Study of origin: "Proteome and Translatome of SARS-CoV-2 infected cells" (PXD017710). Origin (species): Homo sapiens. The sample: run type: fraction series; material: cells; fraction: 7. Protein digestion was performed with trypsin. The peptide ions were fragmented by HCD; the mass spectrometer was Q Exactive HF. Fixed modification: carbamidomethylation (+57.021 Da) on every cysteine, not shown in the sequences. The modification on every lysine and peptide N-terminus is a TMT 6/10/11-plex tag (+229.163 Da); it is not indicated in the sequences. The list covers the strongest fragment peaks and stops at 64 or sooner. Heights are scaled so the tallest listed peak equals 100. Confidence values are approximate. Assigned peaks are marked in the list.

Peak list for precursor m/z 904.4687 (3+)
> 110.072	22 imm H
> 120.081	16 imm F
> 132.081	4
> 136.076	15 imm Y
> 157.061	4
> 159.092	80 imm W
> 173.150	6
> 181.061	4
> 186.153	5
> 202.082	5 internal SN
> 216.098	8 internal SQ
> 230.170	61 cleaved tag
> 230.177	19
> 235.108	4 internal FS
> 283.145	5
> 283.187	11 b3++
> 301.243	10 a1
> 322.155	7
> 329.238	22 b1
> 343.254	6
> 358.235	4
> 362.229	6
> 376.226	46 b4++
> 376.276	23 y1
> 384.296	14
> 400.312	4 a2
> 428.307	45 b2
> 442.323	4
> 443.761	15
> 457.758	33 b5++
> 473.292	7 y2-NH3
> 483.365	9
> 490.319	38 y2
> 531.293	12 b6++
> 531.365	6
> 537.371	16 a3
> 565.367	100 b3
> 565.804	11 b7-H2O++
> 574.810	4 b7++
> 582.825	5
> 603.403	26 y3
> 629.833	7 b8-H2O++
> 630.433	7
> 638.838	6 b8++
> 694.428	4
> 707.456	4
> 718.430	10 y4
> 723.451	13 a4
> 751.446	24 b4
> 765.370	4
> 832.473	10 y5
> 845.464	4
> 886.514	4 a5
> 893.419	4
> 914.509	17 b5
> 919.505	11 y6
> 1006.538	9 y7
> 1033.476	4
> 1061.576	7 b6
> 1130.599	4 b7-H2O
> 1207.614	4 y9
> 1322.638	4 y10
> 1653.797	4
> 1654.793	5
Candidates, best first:
  VVHWYFSQLDSNSSNDINK (very high, 99%)
Mods: only the fixed ones | Molecular formula: C116[13C]8H185N29[15N]2O37 | Theoretical neutral mass: 2710.3757 Da | Bond coverage: 17 of 18 | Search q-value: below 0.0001 | Measured neutral mass: 2710.384 Da | Order taken from the database: S11-N12